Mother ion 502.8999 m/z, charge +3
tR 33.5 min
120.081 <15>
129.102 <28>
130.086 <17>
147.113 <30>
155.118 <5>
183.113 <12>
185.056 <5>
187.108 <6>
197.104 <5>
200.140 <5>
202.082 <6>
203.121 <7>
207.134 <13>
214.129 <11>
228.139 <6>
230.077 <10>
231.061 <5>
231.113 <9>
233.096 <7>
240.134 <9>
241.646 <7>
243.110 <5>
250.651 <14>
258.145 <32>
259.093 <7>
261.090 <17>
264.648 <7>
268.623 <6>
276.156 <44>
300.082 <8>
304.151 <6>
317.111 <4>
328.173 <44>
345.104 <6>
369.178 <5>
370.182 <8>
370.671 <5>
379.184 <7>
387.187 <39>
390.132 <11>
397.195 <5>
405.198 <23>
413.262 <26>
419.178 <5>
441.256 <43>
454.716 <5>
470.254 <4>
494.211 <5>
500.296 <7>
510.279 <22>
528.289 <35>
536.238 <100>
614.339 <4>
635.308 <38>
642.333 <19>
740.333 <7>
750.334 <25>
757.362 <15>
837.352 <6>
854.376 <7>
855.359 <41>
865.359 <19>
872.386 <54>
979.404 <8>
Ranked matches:
* GRNLSNDDVMEEK | very high, 99%
Calculated monoisotopic mass: 1505.6780 Da
Explained intensity: 84%
Backbone bonds with an ion: 11 of 12
Fragment annotation:
120.081 <15> "unassigned"
129.102 <28> "y1-18"
130.086 <17> "y1-17"
147.113 <30> "y1"
155.118 <5> "unassigned"
183.113 <12> "unassigned"
185.056 <5> "unassigned"
187.108 <6> "unassigned"
197.104 <5> "b2-17"
200.140 <5> "unassigned"
202.082 <6> "int SN"
203.121 <7> "unassigned"
207.134 <13> "unassigned"
214.129 <11> "b2"
228.139 <6> "unassigned"
230.077 <10> "int ND"
231.061 <5> "int DD"
231.113 <9> "unassigned"
233.096 <7> "int ME-28"
240.134 <9> "unassigned"
241.646 <7> "unassigned"
243.110 <5> "unassigned"
250.651 <14> "unassigned"
258.145 <32> "y2-18"
259.093 <7> "int EE"
261.090 <17> "int ME"
264.648 <7> "b5^2"
268.623 <6> "y4^2"
276.156 <44> "y2"
300.082 <8> "unassigned"
304.151 <6> "unassigned"
317.111 <4> "int SND"
328.173 <44> "b3"
345.104 <6> "int NDD"
369.178 <5> "unassigned"
370.182 <8> "b7-18^2"
370.671 <5> "b7-17^2"
379.184 <7> "b7^2"
387.187 <39> "y3-18"
390.132 <11> "int MEE"
397.195 <5> "unassigned"
405.198 <23> "y3"
413.262 <26> "a4"
419.178 <5> "unassigned"
441.256 <43> "b4"
454.716 <5> "unassigned"
470.254 <4> "unassigned"
494.211 <5> "unassigned"
500.296 <7> "a5"
510.279 <22> "b5-18"
528.289 <35> "b5"
536.238 <100> "y4"
614.339 <4> "a6"
635.308 <38> "y5"
642.333 <19> "b6"
740.333 <7> "b7-17"
750.334 <25> "y6"
757.362 <15> "b7"
837.352 <6> "unassigned"
854.376 <7> "b8-18"
855.359 <41> "b8-17"
865.359 <19> "y7"
872.386 <54> "b8"
979.404 <8> "y8"

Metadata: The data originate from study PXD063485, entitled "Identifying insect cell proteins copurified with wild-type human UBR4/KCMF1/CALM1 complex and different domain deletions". Species of origin: Trichoplusia ni. Recorded for this sample: strain: High Five cells; material: purified recombinant human UBR4/KCMF1/CALM1 complex with copurified insect proteins; extract: HisTrap affinity and size-exclusion purification. The proteins were cleaved with trypsin. Mass spectrometer: Orbitrap Exploris 480. Fragmentation method: HCD.